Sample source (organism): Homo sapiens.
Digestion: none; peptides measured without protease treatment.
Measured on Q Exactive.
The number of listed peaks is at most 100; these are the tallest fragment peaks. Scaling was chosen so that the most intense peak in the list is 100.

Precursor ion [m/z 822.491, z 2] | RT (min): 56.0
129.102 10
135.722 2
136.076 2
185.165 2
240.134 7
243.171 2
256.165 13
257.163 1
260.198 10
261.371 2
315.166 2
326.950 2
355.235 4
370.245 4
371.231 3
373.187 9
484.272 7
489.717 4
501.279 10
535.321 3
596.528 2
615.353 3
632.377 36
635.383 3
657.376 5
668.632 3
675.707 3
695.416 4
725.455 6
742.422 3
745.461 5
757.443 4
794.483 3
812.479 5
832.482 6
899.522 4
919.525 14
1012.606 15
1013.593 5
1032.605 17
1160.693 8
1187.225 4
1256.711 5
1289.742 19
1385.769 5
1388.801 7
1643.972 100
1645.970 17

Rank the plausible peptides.
- AAIVEKLSSLPFQKI, probability 0.99

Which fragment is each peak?
243.171 [y2-NH3], 256.165 [b3], 260.198 [y2], 355.235 [b4], 370.245 [y3-H2O], 371.231 [y3-NH3], 373.187 [int PFQ], 484.272 [b5], 501.279 [int PFQK], 535.321 [y4], 615.353 [y5-NH3], 632.377 [y5], 725.455 [b7], 745.461 [y6], 794.483 [b8-H2O], 812.479 [b8], 832.482 [y7], 899.522 [b9], 919.525 [y8], 1012.606 [b10], 1032.605 [y9], 1160.693 [y10], 1256.711 [b12], 1289.742 [y11], 1388.801 [y12], 1643.972 [prec]

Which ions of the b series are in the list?
b3, b4, b5, b7, b8, b9, b10 and b12.

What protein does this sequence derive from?
Nuclear transport factor 2 (NUTF2, P61970), residues 50 to 64.

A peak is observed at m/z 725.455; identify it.
The peak at m/z 725.455 is assigned to b7, which represents the first 7 residues (AAIVEKL), charge 1+.